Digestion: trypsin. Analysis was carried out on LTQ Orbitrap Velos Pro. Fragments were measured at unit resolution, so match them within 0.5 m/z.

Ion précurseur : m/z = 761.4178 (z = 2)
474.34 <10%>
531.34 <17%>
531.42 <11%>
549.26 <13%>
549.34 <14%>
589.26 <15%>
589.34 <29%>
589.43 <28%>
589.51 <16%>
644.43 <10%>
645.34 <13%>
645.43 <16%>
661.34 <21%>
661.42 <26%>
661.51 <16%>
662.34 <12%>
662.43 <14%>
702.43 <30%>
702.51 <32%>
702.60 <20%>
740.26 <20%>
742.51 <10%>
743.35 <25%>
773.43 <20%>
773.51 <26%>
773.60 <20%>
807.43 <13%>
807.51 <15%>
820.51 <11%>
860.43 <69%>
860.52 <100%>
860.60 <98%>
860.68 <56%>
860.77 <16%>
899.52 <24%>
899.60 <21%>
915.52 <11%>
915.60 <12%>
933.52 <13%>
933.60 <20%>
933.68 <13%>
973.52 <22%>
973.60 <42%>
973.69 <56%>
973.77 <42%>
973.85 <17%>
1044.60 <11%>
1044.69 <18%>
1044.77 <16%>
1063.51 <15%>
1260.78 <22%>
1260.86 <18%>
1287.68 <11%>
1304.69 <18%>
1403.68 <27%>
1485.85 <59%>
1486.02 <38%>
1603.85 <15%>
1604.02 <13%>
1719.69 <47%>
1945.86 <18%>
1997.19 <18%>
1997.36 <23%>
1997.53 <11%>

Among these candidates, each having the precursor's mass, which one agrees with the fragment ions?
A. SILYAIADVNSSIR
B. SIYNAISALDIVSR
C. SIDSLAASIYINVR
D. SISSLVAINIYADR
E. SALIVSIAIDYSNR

Candidate B, SIYNAISALDIVSR. The matched b and y ions number 2 for A, 13 for B, 1 for C, 1 for D and 0 for E.

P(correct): 99%
Assigned peaks:
474.34 y4
531.34 b5-18
549.34 b5
589.34 y5
644.43 b6-18
645.43 b6-17
661.42 y12^2
702.51 y6
773.51 y7
820.51 b8
860.52 y8
915.60 b9-18
933.60 b9
973.69 y9
1044.69 y10
1260.78 b12
1304.69 y12-17